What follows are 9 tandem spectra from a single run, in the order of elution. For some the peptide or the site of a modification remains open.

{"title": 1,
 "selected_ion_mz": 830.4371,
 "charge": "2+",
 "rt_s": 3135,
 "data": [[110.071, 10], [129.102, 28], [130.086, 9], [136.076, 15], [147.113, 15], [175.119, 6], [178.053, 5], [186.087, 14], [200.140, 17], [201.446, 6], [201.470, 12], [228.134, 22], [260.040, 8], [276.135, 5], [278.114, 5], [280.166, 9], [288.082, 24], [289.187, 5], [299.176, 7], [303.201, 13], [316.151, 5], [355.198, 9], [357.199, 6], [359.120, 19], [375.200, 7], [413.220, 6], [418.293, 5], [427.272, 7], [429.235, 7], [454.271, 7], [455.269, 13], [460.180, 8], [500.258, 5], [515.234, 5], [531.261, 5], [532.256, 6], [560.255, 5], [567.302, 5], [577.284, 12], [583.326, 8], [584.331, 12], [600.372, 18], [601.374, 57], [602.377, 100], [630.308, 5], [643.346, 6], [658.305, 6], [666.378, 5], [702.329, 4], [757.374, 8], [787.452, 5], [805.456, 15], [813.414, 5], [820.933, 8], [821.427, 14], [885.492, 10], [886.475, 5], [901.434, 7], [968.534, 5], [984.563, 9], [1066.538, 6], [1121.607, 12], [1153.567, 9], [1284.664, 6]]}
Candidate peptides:
- QFVYHVELNRPEK via the M+1 peak: 99%
Backbone bonds with an ion: 7 of 12
Order not shown by the fragments: Q1-F2, E7-L8, N9-E12
Fragment annotation: 110.07 (immonium H), 129.10 (y1-H2O), 130.09 (y1-NH3), 136.08 (immonium Y), 147.11 (y1), 276.14 (b2), 355.20 (y3-H2O), 357.20 (b3-H2O), 375.20 (b3), 500.26 (b8-NH3 2+), 643.35 (y5), 658.31 (b5-NH3), 757.37 (b6-NH3), 820.93 (parent-H2O 2+), 821.43 (parent-NH3 2+), 885.49 (y7), 984.56 (y8), 1121.61 (y9), 1284.66 (y10)

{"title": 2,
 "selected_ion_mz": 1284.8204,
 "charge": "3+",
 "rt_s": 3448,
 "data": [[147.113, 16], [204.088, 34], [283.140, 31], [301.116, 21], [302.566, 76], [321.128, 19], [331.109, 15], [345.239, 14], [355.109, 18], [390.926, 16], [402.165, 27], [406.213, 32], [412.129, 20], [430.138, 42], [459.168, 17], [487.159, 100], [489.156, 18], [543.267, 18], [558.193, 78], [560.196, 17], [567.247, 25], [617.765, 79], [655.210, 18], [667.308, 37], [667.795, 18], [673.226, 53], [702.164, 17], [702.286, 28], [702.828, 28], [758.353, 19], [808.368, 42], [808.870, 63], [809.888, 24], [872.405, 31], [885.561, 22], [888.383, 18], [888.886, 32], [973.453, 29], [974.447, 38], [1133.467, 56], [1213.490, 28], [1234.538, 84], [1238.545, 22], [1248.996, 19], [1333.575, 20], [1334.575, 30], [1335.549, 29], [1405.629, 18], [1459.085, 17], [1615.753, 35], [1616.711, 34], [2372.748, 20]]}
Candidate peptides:
- QC(cam)TGGADC(cam)TSC(cam)TGAC(cam)TGC(cam)GN(deam)C(cam)PNAVTC(cam)TNSQHC(cam)VK: 30%
- QC(cam)TGGADC(cam)TSC(cam)TGAC(cam)TGC(cam)GNC(cam)PNAVTC(cam)TNSQHC(cam)VK via the M+1 peak: 20%
- QC(cam)TGGADC(cam)TSC(cam)TGAC(cam)TGC(cam)GNC(cam)PN(deam)AVTC(cam)TNSQHC(cam)VK: 20%
Fragment annotation (top candidate): 147.11 (y1), 283.14 (int. PNA), 301.12 (int. GGAD), 406.21 (y3), 430.14 (b4-NH3), 487.16 (b5-NH3), 543.27 (y4), 558.19 (b6-NH3), 567.25 (y9 2+), 617.77 (y10 2+), 667.31 (y11 2+), 673.23 (b7-NH3), 702.83 (y12 2+), 758.35 (y6), 808.37 (y14 2+), 808.87 (y14 2+ isotope), 872.41 (y7), 888.38 (y15 2+), 888.89 (y15 2+ isotope), 973.45 (y8), 1133.47 (y9), 1213.49 (y21 2+), 1234.54 (y10), 1249.00 (y22 2+), 1333.58 (y11), 1334.58 (y11 isotope), 1615.75 (y14)

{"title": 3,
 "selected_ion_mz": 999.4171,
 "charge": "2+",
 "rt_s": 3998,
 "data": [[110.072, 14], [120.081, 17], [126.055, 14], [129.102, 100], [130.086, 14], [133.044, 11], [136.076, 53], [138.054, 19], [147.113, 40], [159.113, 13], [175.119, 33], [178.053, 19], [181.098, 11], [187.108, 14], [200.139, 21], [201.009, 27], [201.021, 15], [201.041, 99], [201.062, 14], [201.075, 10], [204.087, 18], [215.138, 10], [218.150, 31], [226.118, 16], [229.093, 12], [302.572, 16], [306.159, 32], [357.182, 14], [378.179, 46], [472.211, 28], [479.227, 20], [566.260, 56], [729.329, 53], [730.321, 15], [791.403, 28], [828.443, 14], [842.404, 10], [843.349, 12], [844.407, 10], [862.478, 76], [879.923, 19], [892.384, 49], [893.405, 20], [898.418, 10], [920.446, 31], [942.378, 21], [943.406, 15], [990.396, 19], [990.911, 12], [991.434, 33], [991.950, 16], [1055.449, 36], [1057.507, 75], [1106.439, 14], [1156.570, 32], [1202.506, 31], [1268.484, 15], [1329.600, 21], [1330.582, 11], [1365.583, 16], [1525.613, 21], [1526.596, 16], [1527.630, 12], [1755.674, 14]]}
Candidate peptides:
- KNNDC(cam)YFYYYSTC(cam)AK via the M+1 peak: 99%
Backbone bonds with an ion: 12 of 14
Order not shown by the fragments: K1-N3
Fragment annotation: 120.08 (immonium F), 129.10 (y1-H2O), 130.09 (y1-NH3), 133.04 (immonium C(cam)), 136.08 (immonium Y), 147.11 (y1), 200.14 (y2-H2O), 218.15 (y2), 226.12 (b2-NH3), 357.18 (b3), 378.18 (y3), 472.21 (b4), 479.23 (y4), 566.26 (y5), 729.33 (y6), 892.38 (y7), 942.38 (b7), 990.40 (parent-NH3 2+), 1055.45 (y8), 1202.51 (y9), 1268.48 (b9), 1365.58 (y10), 1525.61 (y11)

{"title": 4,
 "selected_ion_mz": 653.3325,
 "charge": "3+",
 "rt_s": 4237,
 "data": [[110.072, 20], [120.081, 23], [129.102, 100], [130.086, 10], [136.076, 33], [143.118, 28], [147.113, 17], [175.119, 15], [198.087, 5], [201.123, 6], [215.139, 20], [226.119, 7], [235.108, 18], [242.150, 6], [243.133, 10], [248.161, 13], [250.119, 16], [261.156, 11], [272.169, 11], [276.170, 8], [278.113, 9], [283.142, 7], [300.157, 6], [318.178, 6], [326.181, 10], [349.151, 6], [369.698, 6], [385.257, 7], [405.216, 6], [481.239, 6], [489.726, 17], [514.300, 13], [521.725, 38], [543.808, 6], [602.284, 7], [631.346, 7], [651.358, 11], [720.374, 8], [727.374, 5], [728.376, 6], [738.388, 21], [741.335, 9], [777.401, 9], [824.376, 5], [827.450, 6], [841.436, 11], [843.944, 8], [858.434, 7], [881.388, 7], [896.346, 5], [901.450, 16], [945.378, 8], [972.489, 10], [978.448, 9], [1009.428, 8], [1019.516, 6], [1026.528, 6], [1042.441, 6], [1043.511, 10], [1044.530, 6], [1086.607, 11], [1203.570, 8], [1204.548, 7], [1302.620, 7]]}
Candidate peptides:
- TITKTSPD(cam)TSNYANFIK: 25%
- TITK(cam)TSPDTSNYANFIK: 5%
- (cam)-TITKTSPDTSNYANFIK: 5%
Fragment annotation (top candidate): 120.08 (immonium F), 129.10 (y1-H2O), 130.09 (y1-NH3), 136.08 (immonium Y), 147.11 (y1), 215.14 (b2), 261.16 (y4 2+), 369.70 (y6-NH3 2+), 602.28 (b11 2+), 738.39 (y6-NH3), 901.45 (b8), 1203.57 (b11)

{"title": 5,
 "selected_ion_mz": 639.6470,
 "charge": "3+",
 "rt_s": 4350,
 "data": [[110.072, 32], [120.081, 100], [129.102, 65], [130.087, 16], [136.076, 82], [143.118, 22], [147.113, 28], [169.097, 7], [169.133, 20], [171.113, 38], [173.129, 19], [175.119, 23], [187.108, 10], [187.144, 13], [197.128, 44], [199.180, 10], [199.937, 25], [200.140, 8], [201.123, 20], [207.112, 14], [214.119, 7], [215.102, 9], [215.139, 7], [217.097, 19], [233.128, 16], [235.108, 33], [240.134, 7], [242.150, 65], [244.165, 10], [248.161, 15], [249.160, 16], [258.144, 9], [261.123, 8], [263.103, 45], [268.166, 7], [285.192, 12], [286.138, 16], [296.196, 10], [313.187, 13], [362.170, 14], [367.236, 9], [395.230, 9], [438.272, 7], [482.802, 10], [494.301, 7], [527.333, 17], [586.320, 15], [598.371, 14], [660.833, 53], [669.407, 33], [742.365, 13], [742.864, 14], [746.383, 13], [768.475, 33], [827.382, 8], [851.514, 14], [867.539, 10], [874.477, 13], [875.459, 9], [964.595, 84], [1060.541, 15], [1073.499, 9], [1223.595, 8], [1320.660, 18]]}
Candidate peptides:
- FDVAYPYGEKHDVFTK via the M+1 peak: 99%
Backbone bonds with an ion: 12 of 15
Order not shown by the fragments: F1-D2, G8-E9, H11-D12
Fragment annotation: 110.07 (immonium H), 120.08 (immonium F), 129.10 (y1-H2O), 130.09 (y1-NH3), 136.08 (immonium Y), 147.11 (y1), 235.11 (a2), 248.16 (y2), 263.10 (b2), 286.14 (int. DVA), 362.17 (b3), 395.23 (y3), 494.30 (y4), 660.83 (y11 2+), 742.37 (y12 2+), 742.86 (y12 2+ isotope), 746.38 (y6), 874.48 (y7), 1060.54 (y9), 1223.60 (y10), 1320.66 (y11)

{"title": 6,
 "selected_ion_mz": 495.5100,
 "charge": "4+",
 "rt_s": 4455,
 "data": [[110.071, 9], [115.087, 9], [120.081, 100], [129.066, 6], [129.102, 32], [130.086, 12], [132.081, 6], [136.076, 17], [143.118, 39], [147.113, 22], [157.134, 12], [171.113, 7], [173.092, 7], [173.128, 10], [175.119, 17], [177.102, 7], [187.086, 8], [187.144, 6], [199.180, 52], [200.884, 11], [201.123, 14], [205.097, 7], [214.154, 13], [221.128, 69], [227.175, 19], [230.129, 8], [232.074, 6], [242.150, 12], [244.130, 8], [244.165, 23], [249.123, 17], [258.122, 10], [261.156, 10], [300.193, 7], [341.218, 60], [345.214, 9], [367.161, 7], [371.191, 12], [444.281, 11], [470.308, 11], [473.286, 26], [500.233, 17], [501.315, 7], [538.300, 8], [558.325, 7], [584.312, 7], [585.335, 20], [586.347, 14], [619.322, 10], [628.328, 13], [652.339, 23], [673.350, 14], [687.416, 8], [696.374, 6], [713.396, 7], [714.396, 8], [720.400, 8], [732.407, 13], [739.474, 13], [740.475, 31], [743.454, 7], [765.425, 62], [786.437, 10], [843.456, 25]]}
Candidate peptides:
- (cam)-IAEELQAAEDKVNHLNK: 40%
Fragment annotation: 110.07 (immonium H), 129.10 (y1-H2O), 130.09 (y1-NH3), 143.12 (a1), 147.11 (y1), 171.11 (b1), 214.15 (a2), 242.15 (b2), 244.13 (y2-NH3), 261.16 (y2), 371.19 (b3), 500.23 (b4), 584.31 (y10 2+)

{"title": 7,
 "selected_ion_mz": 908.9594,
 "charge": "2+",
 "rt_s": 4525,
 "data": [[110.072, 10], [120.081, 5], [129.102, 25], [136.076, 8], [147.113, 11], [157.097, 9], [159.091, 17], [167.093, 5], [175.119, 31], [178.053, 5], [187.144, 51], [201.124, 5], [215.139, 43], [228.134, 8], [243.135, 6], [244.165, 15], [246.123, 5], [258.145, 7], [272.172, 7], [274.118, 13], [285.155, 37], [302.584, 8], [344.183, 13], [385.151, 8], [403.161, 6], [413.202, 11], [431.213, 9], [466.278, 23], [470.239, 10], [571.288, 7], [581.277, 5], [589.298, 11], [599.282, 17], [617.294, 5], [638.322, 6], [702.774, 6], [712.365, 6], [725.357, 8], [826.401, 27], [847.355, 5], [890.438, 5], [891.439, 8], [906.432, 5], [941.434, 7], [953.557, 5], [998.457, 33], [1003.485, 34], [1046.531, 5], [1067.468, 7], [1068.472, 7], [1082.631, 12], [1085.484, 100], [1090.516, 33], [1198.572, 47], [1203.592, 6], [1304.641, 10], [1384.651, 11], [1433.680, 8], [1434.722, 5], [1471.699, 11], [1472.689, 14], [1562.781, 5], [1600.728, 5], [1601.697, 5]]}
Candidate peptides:
- GVQVETISPGD(cam)GQTFPK: 70%
Fragment annotation: 120.08 (immonium F), 129.10 (a2), 147.11 (y1), 157.10 (b2), 244.17 (y2), 285.16 (b3), 344.18 (int. ETI), 431.21 (int. ETIS), 906.43 (y8), 1003.49 (y9), 1090.52 (y10), 1203.59 (y11), 1304.64 (y12), 1433.68 (y13)

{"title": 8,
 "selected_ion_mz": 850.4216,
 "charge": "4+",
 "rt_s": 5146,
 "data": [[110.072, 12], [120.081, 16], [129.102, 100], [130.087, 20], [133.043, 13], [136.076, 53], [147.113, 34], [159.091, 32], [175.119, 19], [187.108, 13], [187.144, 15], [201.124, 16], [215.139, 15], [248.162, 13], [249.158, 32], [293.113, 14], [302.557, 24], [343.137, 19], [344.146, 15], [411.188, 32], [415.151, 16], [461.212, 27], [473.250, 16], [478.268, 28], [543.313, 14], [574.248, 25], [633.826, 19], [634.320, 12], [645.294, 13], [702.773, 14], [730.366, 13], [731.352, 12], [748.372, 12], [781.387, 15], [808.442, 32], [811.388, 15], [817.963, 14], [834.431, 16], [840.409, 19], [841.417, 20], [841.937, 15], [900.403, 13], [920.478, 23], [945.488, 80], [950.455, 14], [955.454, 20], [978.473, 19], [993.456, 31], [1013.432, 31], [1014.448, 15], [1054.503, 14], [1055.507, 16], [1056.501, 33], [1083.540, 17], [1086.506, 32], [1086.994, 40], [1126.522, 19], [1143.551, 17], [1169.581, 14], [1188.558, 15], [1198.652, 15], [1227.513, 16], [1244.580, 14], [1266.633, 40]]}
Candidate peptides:
- SVKVEPNGTVTIWSSDQNKEHDPPTC(cam)LVMK via the M+2 peak: 55%
Fragment annotation: 110.07 (immonium H), 129.10 (y1-H2O), 130.09 (y1-NH3), 133.04 (immonium C(cam)), 147.11 (y1), 159.09 (immonium W), 187.11 (b2), 411.19 (int. DPPT), 473.25 (y8 2+), 543.31 (b5), 840.41 (y14-NH3 2+), 841.94 (b16-H2O 2+), 945.49 (y8), 993.46 (y17 2+), 1086.51 (y18 2+)

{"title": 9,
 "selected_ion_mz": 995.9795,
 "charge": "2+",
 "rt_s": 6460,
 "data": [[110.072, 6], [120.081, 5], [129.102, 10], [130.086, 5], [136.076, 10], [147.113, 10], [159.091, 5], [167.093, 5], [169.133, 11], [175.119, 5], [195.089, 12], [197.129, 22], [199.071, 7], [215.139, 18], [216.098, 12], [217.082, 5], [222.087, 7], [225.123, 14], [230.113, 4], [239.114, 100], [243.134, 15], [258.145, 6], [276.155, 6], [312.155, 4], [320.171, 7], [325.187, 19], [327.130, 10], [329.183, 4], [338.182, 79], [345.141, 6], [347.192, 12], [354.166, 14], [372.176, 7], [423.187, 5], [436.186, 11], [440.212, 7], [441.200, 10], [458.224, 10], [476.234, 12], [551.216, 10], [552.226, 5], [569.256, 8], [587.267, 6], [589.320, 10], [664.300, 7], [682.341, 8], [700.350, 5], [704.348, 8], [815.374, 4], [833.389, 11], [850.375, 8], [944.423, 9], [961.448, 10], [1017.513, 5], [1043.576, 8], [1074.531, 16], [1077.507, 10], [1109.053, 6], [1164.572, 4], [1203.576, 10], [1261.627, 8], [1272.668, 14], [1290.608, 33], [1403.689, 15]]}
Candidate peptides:
- ELESQLSELQEDLEAEK via the M+1 peak: 99%
Backbone bonds with an ion: 14 of 16
Order not shown by the fragments: E1-L2, S4-Q5
Fragment annotation: 129.10 (y1-H2O), 130.09 (y1-NH3), 147.11 (y1), 215.14 (a2), 225.12 (b2-H2O), 243.13 (b2), 258.15 (y2-H2O), 276.16 (y2), 327.13 (int. ESQ-H2O), 329.18 (y3-H2O), 345.14 (int. ESQ), 347.19 (y3), 354.17 (b3-H2O), 372.18 (b3), 441.20 (b4-H2O), 458.22 (y4-H2O), 476.23 (y4), 569.26 (b5-H2O), 587.27 (b5), 589.32 (y5), 682.34 (b6-H2O), 700.35 (b6), 704.35 (y6), 815.37 (y7-H2O), 833.39 (y7), 944.42 (y8-NH3), 961.45 (y8), 1074.53 (y9), 1203.58 (y10), 1290.61 (y11), 1403.69 (y12)

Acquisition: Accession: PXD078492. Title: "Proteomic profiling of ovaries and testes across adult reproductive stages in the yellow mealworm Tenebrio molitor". The sample under study is from Tenebrio molitor. Recorded for this sample: material: ovary; time: 1 days post-eclosion. Digestion protease: trypsin. The instrument in this experiment was Q Exactive HF; ions were fragmented by HCD.